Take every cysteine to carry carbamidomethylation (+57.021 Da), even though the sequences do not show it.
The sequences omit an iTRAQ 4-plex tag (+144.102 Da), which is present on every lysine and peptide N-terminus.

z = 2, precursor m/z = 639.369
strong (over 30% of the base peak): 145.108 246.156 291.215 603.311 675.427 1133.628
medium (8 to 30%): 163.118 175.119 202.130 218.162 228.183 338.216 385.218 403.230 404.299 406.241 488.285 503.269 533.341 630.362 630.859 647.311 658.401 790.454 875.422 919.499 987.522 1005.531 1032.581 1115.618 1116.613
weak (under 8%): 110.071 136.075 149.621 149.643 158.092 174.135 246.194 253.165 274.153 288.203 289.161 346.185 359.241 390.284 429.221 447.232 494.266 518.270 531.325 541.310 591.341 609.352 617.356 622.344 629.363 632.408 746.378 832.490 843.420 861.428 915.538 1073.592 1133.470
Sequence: TIEDLRDK (firm, 99%)
Modifications: only the fixed ones; Chemical formula: C49[13C]6H96N14[15N]2O18; Monoisotopic mass: 1276.7231 Da; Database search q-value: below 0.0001; Species: Mus musculus; Measured neutral mass: 1276.723 Da
Peak labels: 291.215 = y1, 675.427 = y4, 246.156 = b1, 603.311 = b4, 145.108 = whole tag, 218.162 = a1, 1032.581 = y7, 338.216 = y4²⁺, 630.859 = parent-NH3²⁺, 919.499 = y6, 987.522 = b7, 406.241 = y2, 790.454 = y5, 630.362 = parent-H2O²⁺, 658.401 = y4-NH3, 385.218 = int. DLR, 488.285 = b3, 359.241 = b2, 494.266 = b7²⁺

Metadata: Taxon: Mus musculus. The sample: material: sperm; itraq mix: Cmtm4 knockout and wild type. Digest: trypsin. Instrument used: Q Exactive.